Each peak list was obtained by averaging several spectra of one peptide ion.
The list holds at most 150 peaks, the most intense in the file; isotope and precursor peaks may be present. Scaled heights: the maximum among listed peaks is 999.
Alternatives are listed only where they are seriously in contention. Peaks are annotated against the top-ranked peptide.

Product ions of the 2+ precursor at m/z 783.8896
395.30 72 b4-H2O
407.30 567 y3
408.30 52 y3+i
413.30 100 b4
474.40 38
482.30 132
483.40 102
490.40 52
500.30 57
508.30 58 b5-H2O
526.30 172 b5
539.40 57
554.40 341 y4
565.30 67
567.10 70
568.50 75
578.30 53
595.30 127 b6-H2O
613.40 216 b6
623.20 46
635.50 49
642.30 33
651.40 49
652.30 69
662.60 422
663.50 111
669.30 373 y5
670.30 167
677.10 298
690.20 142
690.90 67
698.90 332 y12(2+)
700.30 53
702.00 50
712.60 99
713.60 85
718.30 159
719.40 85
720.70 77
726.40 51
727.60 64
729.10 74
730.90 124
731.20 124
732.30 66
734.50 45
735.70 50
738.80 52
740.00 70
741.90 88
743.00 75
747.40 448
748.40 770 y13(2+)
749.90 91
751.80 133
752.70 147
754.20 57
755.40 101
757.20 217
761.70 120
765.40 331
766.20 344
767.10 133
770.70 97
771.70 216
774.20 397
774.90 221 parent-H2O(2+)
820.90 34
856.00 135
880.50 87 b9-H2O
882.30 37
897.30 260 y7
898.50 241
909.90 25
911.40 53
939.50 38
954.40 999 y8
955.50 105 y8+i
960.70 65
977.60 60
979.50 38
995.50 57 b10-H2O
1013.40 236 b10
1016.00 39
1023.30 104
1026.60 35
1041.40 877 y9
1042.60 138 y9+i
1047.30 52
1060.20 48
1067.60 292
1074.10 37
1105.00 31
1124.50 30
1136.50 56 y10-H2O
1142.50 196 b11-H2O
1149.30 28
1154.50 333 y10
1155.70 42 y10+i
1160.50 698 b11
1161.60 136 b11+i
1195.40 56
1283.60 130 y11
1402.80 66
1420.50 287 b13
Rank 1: AVLELSGDLDM[Oxidation]PYK [confident]
Modifications: oxidation on M11
Elemental formula: C69H111N15O24S
Theoretical neutral mass: 1565.7647 Da
Intensity explained: 50%
Source protein: Uncharacterized protein C3B8.09 (SPBC3B8.09, Q1MTS0)
Protein positions: 417-430
Protein's organism: Schizosaccharomyces pombe
Stretches of unproven order: D8-L9, P12-Y13

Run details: Sample from Schizosaccharomyces pombe. Acquired with CID fragmentation. The fragment scans are low resolution (about ±0.5 m/z).